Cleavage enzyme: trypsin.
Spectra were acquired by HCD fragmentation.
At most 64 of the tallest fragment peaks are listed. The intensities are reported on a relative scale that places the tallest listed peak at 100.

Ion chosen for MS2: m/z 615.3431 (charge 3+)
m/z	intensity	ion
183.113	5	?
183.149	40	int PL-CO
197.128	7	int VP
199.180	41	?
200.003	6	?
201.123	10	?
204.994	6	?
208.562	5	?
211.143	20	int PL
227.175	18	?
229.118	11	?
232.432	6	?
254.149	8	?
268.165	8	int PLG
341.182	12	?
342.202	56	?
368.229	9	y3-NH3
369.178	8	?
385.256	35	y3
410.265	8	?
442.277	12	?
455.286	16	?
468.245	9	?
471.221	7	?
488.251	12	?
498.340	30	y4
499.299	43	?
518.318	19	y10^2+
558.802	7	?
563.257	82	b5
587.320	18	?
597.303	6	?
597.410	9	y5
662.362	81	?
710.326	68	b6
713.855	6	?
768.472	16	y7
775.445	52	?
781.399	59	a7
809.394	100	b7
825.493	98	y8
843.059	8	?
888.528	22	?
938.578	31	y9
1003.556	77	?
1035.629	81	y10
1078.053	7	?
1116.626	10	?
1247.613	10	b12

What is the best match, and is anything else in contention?
RGYADFVPLGGNVIPLR - 99%